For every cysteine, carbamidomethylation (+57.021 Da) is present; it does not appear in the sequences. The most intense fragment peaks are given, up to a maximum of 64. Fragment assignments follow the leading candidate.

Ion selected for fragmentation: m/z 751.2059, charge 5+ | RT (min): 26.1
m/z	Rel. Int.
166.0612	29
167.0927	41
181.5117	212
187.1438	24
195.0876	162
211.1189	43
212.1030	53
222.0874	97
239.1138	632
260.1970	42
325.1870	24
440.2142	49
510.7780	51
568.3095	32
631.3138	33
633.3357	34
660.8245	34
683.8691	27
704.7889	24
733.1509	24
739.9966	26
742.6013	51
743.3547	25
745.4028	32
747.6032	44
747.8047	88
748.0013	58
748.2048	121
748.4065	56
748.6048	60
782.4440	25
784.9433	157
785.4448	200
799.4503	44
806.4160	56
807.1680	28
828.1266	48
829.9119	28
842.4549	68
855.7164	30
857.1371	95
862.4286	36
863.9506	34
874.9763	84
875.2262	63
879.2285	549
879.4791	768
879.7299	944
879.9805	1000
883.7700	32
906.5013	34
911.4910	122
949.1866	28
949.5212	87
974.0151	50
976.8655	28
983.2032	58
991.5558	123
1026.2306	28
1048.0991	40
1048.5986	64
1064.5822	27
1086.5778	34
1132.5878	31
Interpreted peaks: 260.1970 -> y2; 784.9433 -> y15^2+; 842.4549 -> y16^2+; 906.5013 -> y17^2+; 991.5558 -> y19^2+; 1048.0991 -> y20^2+; 828.1266 -> y24^3+; 857.1371 -> y25^3+; 911.4910 -> y26^3+; 949.1866 -> y27^3+; 239.1138 -> b2; 806.4160 -> b7; 510.7780 -> b9^2+; 785.4448 -> y8-17; 1132.5878 -> b21-17^2+; 211.1189 -> a2; 747.6032 -> p-18^5+; 747.8047 -> p-17^5+; 325.1870 -> int. PNI; 440.2142 -> int. PNID; 568.3095 -> int. PNIDK; 748.0013 -> p-17^5+ iso1; 748.2048 -> p-17^5+ iso2; 748.4065 -> p-17^5+ iso3; 949.5212 -> y27^3+ iso1; 1048.5986 -> y20^2+ iso1
Suggested sequence: THPNIDKTLYSSSNVLGLKDPARPFPTGSELGVLK, fairly high
Modifications: none
Precursor error: -0.4 ppm
Matched intensity: 33%
Protein match: Coatomer subunit delta (CHLRE_02g089100v5, A8I901)
Protein's organism: Chlamydomonas reinhardtii
Observed mass: 3750.993 Da

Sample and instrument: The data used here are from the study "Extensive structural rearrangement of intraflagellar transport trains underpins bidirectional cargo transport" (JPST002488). Taxon: Chlamydomonas reinhardtii. Proteins were digested with trypsin. MS instrument: Orbitrap Eclipse.